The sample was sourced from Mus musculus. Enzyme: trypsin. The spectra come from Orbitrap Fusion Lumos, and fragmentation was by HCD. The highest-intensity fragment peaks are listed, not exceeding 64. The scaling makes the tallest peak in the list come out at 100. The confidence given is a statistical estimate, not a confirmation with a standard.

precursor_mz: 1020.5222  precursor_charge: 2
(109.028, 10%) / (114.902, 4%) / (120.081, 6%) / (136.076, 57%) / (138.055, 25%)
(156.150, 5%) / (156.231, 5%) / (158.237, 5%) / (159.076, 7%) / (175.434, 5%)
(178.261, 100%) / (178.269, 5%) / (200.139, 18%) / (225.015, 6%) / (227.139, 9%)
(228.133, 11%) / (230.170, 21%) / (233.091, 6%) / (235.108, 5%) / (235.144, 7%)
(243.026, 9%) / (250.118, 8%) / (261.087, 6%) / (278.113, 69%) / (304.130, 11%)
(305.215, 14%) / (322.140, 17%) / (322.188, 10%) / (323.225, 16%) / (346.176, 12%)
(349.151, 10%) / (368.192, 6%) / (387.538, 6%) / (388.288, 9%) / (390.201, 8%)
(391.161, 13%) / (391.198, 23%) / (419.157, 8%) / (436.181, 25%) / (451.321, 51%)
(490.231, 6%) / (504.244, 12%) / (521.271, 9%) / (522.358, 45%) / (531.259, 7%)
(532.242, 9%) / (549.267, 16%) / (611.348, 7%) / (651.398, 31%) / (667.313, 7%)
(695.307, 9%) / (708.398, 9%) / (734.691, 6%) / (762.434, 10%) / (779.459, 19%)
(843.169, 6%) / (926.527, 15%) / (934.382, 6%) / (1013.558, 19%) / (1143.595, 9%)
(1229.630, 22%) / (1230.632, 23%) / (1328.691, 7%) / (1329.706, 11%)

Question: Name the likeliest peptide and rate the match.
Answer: SAYNIYVSESFQEAK[TMTpro] (0.99)

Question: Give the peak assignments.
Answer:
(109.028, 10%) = n/a / (114.902, 4%) = n/a / (120.081, 6%) = Imm-F / (136.076, 57%) = Imm-Y / (138.055, 25%) = n/a
(156.150, 5%) = n/a / (156.231, 5%) = n/a / (158.237, 5%) = n/a / (159.076, 7%) = b2 / (175.434, 5%) = n/a
(178.261, 100%) = n/a / (178.269, 5%) = n/a / (200.139, 18%) = internal NI-CO / (225.015, 6%) = n/a / (227.139, 9%) = n/a
(228.133, 11%) = internal NI / (230.170, 21%) = n/a / (233.091, 6%) = n/a / (235.108, 5%) = internal AY / (235.144, 7%) = n/a
(243.026, 9%) = n/a / (250.118, 8%) = internal YN-CO / (261.087, 6%) = n/a / (278.113, 69%) = internal YN / (304.130, 11%) = b3-H2O
(305.215, 14%) = whole tag / (322.140, 17%) = b3 / (322.188, 10%) = n/a / (323.225, 16%) = n/a / (346.176, 12%) = n/a
(349.151, 10%) = internal AYN / (368.192, 6%) = n/a / (387.538, 6%) = n/a / (388.288, 9%) = n/a / (390.201, 8%) = n/a
(391.161, 13%) = n/a / (391.198, 23%) = internal YNI / (419.157, 8%) = b4-NH3 / (436.181, 25%) = b4 / (451.321, 51%) = y1
(490.231, 6%) = n/a / (504.244, 12%) = n/a / (521.271, 9%) = a5 / (522.358, 45%) = y2 / (531.259, 7%) = b5-H2O
(532.242, 9%) = b5-NH3 / (549.267, 16%) = b5 / (611.348, 7%) = n/a / (651.398, 31%) = y3 / (667.313, 7%) = n/a
(695.307, 9%) = b6-NH3 / (708.398, 9%) = n/a / (734.691, 6%) = n/a / (762.434, 10%) = y4-NH3 / (779.459, 19%) = y4
(843.169, 6%) = n/a / (926.527, 15%) = y5 / (934.382, 6%) = n/a / (1013.558, 19%) = y6 / (1143.595, 9%) = n/a
(1229.630, 22%) = y8 / (1230.632, 23%) = y8 iso1 / (1328.691, 7%) = y9 / (1329.706, 11%) = n/a

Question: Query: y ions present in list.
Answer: y1, y2, y3, y4, y5, y6, y8 and y9.

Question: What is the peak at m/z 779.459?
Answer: m/z 779.459 is labelled y4, which refers to the last 4 residues (QEAK), charge 1+.